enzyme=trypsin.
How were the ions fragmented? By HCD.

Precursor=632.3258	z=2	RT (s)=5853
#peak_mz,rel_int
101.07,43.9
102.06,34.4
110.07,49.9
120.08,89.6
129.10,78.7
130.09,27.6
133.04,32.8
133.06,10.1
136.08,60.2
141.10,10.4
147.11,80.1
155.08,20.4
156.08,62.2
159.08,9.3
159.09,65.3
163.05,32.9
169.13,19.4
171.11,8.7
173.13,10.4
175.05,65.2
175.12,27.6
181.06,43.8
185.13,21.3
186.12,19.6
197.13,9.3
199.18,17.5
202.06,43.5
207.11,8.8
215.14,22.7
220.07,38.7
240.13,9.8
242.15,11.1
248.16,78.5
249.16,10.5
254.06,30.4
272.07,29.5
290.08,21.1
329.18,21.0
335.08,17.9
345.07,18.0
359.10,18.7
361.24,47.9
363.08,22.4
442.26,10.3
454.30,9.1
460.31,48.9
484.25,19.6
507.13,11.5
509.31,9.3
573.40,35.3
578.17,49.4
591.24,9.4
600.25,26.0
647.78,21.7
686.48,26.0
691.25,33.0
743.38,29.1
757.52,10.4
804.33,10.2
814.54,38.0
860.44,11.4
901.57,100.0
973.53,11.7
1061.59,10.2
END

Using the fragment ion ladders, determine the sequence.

Precursor (2+) at m/z 632.3258: neutral mass 1262.637 Da.

Take water plus a proton (19.018) as the start and read the y series from the C-terminus:
y1 147.11: +128.09 = K
y2 248.16: +101.05 = T
y3 361.24: +113.08 = L/I
y4 460.31: +99.07 = V
y5 573.40: +113.09 = L/I
y6 686.48: +113.08 = L/I
y7 757.52: +71.04 = A
y8 814.54: +57.02 = G
y9 901.57: +87.03 = S
y10 1061.59: +160.02 = C(+57.02)
Remaining mass between the last y ion and MH+: 202.05 = a gap, perhaps D + S

b series | from N-terminus | start H+ (1.007):
b(n) 363.08: +362.07 = residues not identified by this step
b(n) 507.13: +144.05 = a gap, perhaps G + S
b(n) 578.17: +71.04 = A
b(n) 691.25: +113.08 = L/I
b(n) 804.33: +113.08 = L/I

So far the sequence reads {202.05}C[Carbamidomethyl]SGALLVLTK, with masses in place of the unread parts. L is written for L/I.

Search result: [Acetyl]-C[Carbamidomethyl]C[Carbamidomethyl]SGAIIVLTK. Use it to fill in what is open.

The gap of 202.05 is [Acetyl]-C[Carbamidomethyl], calculated 202.041.
Whole peptide: calculated 1262.636 Da, measured 1262.637.

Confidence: 99%
Ions assigned: 129.10 = y1-H2O, 130.09 = y1-NH3, 133.04 = imm C(cam), 147.11 = y1, 175.05 = a1, 242.15 = internal-GAI, 248.16 = y2, 329.18 = internal-SGAI, 335.08 = a2, 345.07 = b2-H2O, 361.24 = y3, 363.08 = b2, 460.31 = y4, 507.13 = b4, 573.40 = y5, 578.17 = b5, 686.48 = y6, 691.25 = b6, 757.52 = y7, 804.33 = b7, 814.54 = y8, 901.57 = y9, 1061.59 = y10